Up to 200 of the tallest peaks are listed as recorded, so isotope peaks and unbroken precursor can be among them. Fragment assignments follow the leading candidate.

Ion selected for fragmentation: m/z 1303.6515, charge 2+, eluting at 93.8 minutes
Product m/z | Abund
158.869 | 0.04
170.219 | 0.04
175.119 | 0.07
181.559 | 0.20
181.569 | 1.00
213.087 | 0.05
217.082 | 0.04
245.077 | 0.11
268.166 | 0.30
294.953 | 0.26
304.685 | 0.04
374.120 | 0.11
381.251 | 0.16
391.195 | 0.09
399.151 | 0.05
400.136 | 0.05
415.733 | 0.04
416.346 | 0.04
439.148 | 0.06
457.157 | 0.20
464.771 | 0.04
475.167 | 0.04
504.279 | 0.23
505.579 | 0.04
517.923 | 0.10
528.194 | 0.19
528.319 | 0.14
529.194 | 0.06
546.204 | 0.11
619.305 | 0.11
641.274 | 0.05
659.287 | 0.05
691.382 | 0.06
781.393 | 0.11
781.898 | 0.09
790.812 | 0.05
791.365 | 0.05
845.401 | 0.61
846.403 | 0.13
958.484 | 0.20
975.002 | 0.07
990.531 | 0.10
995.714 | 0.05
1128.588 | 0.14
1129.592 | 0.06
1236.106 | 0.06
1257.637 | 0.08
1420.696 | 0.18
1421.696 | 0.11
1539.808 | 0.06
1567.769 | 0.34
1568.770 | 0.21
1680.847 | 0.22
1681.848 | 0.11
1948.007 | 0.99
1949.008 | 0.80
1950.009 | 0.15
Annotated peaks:
y1: 175.119
a2: 217.082
b2: 245.077
int PK(+42.01): 268.166
b3: 374.120
int LPK(+42.01): 381.251
y3: 391.195
b4-H2O: 457.157
b4: 475.167
y4: 504.279
b5-H2O: 528.194
int PK(+42.01)LF: 528.319
b5-H2O M+1: 529.194
b5: 546.204
y5: 619.305
b6-H2O: 641.274
b6: 659.287
int PK(+42.01)LFY: 691.382
y7: 845.401
y7 M+1: 846.403
y8: 958.484
y9: 1128.588
y9 M+1: 1129.592
y10: 1257.637
y11: 1420.696
y11 M+1: 1421.696
y12: 1567.769
y12 M+1: 1568.770
y13: 1680.847
y13 M+1: 1681.848
y15: 1948.007
y15 M+1: 1949.008
y15 M+2: 1950.009
Sequence: DEETALPK(+42.01)LFYEK(+42.01)LPEDISER (prob. 90%)
Molecular formula: C117H180N26O41
Error: +3.3 ppm
Intensity explained: 71%
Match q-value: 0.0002
Protein match: Uracil phosphoribosyltransferase (FUR1, P18562)
Residues: 111-131
Species: Saccharomyces cerevisiae
Observed mass: 2605.288 Da

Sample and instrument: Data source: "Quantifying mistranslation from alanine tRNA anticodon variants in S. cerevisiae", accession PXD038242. Sample origin: Saccharomyces cerevisiae. The study measures how much alanine is wrongly incorporated into yeast proteins when cells express one of 57 alanine tRNAs with altered anticodons. Each strain carries a single-copy plasmid with one tRNA variant under doxycycline induction, and the proteome is analysed by LC-MS/MS to detect substitutions of the codon-specified amino acid by alanine. Recorded for this sample: material: cells; medium: medium lacking leucine and uracil. Cleavage enzyme: trypsin. The instrument in this experiment was Orbitrap Eclipse; ions were fragmented by HCD.